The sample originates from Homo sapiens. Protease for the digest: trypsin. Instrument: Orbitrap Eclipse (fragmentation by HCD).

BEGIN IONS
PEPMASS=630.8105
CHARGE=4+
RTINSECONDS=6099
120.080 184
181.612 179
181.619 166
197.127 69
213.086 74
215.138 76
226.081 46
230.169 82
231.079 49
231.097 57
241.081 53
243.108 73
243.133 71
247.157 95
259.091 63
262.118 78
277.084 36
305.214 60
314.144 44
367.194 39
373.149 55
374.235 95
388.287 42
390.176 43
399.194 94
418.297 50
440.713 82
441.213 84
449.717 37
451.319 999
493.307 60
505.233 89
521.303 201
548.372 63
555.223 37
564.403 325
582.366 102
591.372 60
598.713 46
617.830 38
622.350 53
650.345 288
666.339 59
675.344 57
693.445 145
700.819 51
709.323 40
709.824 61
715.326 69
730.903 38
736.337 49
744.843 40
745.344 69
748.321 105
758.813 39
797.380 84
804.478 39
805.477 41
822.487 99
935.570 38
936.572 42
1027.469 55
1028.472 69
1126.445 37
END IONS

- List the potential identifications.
  1) [+304.2071]-S[+79.9663]FEM[+15.9949]TEFNQALEEIK[+304.2071] | 0.99

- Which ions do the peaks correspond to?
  {"120.080": "imm(F)", "213.086": "TE-H2O internal", "215.138": "LE-CO internal", "231.097": "TE internal", "241.081": "EE-H2O internal", "243.108": "NQ internal", "243.133": "LE internal", "259.091": "EE internal", "262.118": "FN internal", "277.084": "EM[+15.9949] internal", "305.214": "cleaved tag", "314.144": "NQA internal", "390.176": "FNQ internal", "451.319": "y1", "521.303": "b2-H3PO4", "564.403": "y2", "650.345": "b3-H3PO4", "693.445": "y3", "748.321": "b3", "797.380": "b4-H3PO4", "804.478": "y4-H2O", "805.477": "y4-H2O isotope", "822.487": "y4", "935.570": "y5", "936.572": "y5 isotope", "1027.469": "b6-H3PO4", "1028.472": "b6-H3PO4 isotope"}